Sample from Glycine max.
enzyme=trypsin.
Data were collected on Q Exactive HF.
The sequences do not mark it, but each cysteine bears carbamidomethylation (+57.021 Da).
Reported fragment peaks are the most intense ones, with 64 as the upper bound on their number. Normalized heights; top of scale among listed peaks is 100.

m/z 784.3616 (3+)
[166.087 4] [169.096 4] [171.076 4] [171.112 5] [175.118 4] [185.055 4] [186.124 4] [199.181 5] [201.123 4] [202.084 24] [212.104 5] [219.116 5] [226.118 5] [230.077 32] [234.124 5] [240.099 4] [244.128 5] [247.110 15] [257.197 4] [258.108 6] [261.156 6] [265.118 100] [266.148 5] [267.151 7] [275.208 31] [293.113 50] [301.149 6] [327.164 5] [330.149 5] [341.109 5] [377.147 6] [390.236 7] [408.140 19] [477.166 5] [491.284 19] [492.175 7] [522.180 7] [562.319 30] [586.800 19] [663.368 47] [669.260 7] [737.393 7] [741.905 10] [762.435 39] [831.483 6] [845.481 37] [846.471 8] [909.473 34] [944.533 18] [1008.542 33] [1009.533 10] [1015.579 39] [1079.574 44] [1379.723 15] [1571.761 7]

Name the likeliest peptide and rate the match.
YEDNFDSTSNVAVM[+15.9949]VTATDKK (very high, 99%)

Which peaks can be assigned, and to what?
int(VA) (171.112) | int(VT) (201.123) | int(SN) (202.084) | int(VM[+15.9949]-CO) (219.116) | int(DN) (230.077) | int(DK) (244.128) | int(VM[+15.9949]) (247.110) | y2-H2O (257.197) | a2 (265.118) | y2 (275.208) | b2 (293.113) | int(SNV) (301.149) | int(DNF) (377.147) | y3 (390.236) | b3 (408.140) | y4 (491.284) | int(DNFD) (492.175) | b4 (522.180) | y5 (562.319) | y6 (663.368) | b5 (669.260) | y7 (762.435) | y8 (909.473) | y9 (1008.542) | y10-CH4SO (1015.579) | y10 (1079.574) | y13 (1379.723)

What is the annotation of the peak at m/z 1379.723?
The m/z 1379.723 peak is y13, meaning the last 13 residues (SNVAVMVTATDKK), charge 1+.

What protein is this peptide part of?
23 kDa subunit of oxygen evolving system of photosystem II (GLYMA_18G114900, I1N123), residues 128 to 148; number of other genes with the same peptide: 2.

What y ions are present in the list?
y2, y3, y4, y5, y6, y7, y8, y9, y10 and y13.